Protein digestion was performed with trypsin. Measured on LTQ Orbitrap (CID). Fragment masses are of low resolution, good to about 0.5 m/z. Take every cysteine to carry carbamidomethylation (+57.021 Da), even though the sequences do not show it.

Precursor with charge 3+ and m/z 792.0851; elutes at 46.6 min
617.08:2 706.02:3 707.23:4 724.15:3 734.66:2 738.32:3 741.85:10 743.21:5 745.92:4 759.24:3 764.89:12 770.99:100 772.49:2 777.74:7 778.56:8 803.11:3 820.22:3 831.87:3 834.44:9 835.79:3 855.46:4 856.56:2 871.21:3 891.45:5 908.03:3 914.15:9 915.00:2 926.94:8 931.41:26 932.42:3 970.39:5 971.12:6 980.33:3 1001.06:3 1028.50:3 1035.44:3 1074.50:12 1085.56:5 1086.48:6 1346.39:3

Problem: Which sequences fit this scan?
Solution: GM[Oxidation]TELSAEERLLHAIFGEKAR
Confidence in the match: 0.99
Other contenders: none

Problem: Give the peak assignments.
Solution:
y6: 707.23
b14²⁺: 777.74
b15²⁺: 834.44
y8: 891.45
b16²⁺: 908.03
y16²⁺: 914.15
y17²⁺: 970.39
b18²⁺: 1001.06
y9: 1028.50
y19²⁺: 1085.56

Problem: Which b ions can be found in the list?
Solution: b14, b15, b16 and b18.

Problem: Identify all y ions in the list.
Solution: y6, y8, y9, y16, y17 and y19.

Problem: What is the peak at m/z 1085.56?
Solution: m/z 1085.56 = y19²⁺; the last 19 residues (TELSAEERLLHAIFGEKAR), charge 2+.